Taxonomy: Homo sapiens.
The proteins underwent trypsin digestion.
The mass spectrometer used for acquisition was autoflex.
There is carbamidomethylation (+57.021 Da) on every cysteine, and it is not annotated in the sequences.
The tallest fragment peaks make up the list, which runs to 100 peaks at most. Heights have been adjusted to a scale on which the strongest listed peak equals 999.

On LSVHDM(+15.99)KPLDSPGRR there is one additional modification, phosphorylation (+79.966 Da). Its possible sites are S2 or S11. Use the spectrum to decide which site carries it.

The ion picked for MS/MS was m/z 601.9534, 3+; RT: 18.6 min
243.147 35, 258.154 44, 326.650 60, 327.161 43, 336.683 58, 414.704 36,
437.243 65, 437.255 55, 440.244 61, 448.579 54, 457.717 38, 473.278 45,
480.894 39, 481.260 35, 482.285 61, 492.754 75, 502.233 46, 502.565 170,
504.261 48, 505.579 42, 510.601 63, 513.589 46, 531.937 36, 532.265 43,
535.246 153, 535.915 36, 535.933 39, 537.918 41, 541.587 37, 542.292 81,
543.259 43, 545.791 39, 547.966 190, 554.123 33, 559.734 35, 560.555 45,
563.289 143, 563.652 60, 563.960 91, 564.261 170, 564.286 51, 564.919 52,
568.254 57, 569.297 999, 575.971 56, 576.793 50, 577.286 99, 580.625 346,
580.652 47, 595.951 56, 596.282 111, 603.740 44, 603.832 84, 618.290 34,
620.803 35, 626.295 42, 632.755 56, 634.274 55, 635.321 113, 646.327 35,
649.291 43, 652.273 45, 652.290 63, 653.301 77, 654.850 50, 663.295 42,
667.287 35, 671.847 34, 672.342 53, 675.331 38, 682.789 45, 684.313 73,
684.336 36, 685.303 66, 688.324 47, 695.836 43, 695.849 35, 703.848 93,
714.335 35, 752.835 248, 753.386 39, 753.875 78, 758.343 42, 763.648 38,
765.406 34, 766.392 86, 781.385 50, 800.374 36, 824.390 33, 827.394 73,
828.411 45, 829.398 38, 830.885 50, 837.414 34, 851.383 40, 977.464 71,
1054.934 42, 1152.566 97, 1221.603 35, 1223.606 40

Position of the modification: S11. Written out: LSVHDM(+15.99)KPLDS(+79.97)PGRR. Placement on S11 fits y11(2+) at 684.313, y12(2+) at 752.835 and b10 at 1152.566; placement on S2 does not.

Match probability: 99%
Fragment annotation:
243.147 y4(2+)
326.650 y5(2+)
437.255 b4
440.244 y8-H3PO4(2+)
564.261 y14(3+)
569.297 parent-H3PO4(3+)
576.793 b10(2+)
580.625 parent-CH4SO(3+)
595.951 parent-H2O(3+)
596.282 parent-NH3(3+)
618.290 y10-NH3(2+)
634.274 y5-H2O
635.321 y11-H3PO4(2+)
652.290 y5
684.313 y11(2+)
688.324 b13-H3PO4(2+)
703.848 y12-H3PO4(2+)
752.835 y12(2+)
753.386 y13-H3PO4(2+)
766.392 b14-H3PO4(2+)
827.394 b7
977.464 y8
1152.566 b10
1221.603 b11-H3PO4